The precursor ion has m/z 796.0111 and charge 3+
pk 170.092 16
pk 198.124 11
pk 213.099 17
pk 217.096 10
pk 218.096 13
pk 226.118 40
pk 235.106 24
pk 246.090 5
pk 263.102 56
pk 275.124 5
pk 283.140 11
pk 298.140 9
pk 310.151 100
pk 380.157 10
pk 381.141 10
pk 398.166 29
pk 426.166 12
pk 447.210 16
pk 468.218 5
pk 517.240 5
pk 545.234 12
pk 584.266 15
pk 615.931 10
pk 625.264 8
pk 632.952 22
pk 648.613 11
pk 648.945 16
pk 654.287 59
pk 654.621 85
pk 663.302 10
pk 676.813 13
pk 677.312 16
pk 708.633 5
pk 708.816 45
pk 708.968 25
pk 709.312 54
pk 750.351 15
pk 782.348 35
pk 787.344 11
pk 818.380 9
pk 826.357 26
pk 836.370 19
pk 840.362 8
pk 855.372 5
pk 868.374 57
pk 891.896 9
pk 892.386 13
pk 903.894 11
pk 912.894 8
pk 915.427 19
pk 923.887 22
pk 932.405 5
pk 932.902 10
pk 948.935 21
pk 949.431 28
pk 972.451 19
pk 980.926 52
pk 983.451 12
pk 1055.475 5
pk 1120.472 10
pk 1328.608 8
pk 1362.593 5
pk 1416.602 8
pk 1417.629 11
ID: FDYPQGDFPAEM[Oxidation]GPPHHHPGH, 99%
Chemical formula: C108H140N30O31S
Error: +3.9 ppm
Bond coverage: 13 of 20
From protein: Calcium homeostasis endoplasmic reticulum protein (CHERP, Q8IWX8)
Protein positions: 571-591
Taxon: Homo sapiens
Stretches of unproven order: F1-D2, G6-D7, P9-M12, P15-H16, G20-H21
Fragment matches:
- 310.151: y3
- 654.621: y18^3+ isotope
- 654.287: y18^3+
- 868.374: y16^2+
- 263.102: b2
- 709.312: y13^2+ isotope
- 980.926: y18^2+
- 708.816: y13^2+
- 226.118: int(PQ)
- 782.348: y14^2+
- 398.166: a3
- 949.431: y18-64^2+ isotope
- 235.106: a2
- 923.887: y17-17^2+
- 948.935: y18-64^2+
- 972.451: y9
- 915.427: y8
- 836.370: y16-64^2+
- 213.099: y2
- 677.312: y13-64^2+ isotope
- 447.210: y4
- 584.266: y5
- 750.351: y14-64^2+
- 676.813: y13-64^2+
- 426.166: b3
- 545.234: int(PQGDF)
- 283.140: int(PQG)
- 198.124: int(PQ-28)
- 932.902: y17^2+ isotope
- 1120.472: b10-18
- 818.380: y7
- 298.140: int(PAE)
- 1416.602: y13
- 932.405: y17^2+
- 275.124: int(HH)

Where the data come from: Sample: Homo sapiens. Experimental condition: strain: LoVo. Fragment ions were generated by HCD.